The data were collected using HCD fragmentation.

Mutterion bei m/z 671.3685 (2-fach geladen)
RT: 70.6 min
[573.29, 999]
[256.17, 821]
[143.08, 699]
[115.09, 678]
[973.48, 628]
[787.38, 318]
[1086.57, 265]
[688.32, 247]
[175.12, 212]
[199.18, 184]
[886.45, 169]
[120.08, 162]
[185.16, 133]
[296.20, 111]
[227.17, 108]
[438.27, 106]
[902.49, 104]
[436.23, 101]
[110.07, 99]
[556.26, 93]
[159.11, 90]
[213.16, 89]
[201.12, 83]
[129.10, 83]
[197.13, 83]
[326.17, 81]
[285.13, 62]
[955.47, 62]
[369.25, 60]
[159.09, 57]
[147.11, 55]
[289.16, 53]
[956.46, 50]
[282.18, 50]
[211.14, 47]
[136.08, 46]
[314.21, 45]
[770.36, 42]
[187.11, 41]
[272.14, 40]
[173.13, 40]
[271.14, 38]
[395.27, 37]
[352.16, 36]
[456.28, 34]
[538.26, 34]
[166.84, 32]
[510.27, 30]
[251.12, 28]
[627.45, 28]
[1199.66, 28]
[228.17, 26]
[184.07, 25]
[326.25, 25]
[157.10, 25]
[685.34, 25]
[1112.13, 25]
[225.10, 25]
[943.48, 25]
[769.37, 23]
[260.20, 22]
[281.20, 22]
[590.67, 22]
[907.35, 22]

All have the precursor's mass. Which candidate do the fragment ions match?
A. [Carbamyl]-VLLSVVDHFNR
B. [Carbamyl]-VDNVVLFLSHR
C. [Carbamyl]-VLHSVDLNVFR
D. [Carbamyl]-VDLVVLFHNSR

It is A, [Carbamyl]-VLLSVVDHFNR. Matching the b and y ions to the spectrum gives 14 for A, 3 for B, 5 for C and 3 for D.

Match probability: 99%
Ions assigned:
- y1, 175.12
- y2, 289.16
- y3, 436.23
- y4, 573.29
- y5, 688.32
- y6, 787.38
- y7, 886.45
- y8, 973.48
- y9, 1086.57
- y10, 1199.66
- b1, 143.08
- b2, 256.17
- b3, 369.25
- b4, 456.28
- y2-NH3, 272.14
- y4-NH3, 556.26
- y6-H2O, 769.37
- y6-NH3, 770.36
- y8-H2O, 955.47
- y8-NH3, 956.46
- b4-H2O, 438.27
- a1, 115.09
- a2, 228.17
- int(SV-CO), 159.11
- int(LS-CO), 173.13
- int(SV), 187.11
- int(LL-CO), 199.18
- int(LS), 201.12
- int(LL), 227.17
- int(HF), 285.13
- int(LLS-H2O), 296.20
- int(LLS), 314.21
- int(VDH), 352.16
- immonium H, 110.07
- immonium F, 120.08